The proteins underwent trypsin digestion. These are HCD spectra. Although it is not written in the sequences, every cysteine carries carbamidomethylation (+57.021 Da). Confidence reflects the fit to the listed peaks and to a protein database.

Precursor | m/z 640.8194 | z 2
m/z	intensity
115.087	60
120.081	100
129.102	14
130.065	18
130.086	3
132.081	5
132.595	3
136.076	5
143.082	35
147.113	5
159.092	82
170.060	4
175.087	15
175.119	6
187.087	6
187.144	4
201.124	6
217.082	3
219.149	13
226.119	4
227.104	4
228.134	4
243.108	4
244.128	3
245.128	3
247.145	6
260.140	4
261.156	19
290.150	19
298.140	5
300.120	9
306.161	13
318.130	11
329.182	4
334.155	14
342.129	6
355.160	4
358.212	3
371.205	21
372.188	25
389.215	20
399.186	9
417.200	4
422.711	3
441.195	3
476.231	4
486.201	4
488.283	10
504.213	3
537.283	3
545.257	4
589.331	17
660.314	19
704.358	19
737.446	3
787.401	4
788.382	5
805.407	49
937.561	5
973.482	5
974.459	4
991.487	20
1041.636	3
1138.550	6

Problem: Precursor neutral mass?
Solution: From (m/z − 1.00728) × 2 we get 1279.624 Da.

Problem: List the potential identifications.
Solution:
1) (carb)-VFWTDTVQNK 0.99

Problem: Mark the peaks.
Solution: y1 = 147.113, y2 = 261.156, y3 = 389.215, y4 = 488.283, y5 = 589.331, y6 = 704.358, y7 = 805.407, y8 = 991.487, y9 = 1138.550, b1 = 143.082, b2 = 290.150, b3 = 476.231, y1-H2O = 129.102, y1-NH3 = 130.086, y2-NH3 = 244.128, y3-H2O = 371.205, y3-NH3 = 372.188, y7-H2O = 787.401, y7-NH3 = 788.382, y8-H2O = 973.482, y8-NH3 = 974.459, a1 = 115.087, int(TV) = 201.124, int(TD) = 217.082, int(VQ) = 228.134, int(QN) = 243.108, int(TDT-H2O) = 300.120, int(FW-CO) = 306.161, int(TDT) = 318.130, int(TVQ) = 329.182, int(FW) = 334.155, int(TDTV) = 417.200, int(WTDT) = 504.213, Imm-F = 120.081, Imm-W = 159.092

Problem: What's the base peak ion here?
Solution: The peak at m/z 120.081 is Imm-F: the immonium ion of phenylalanine.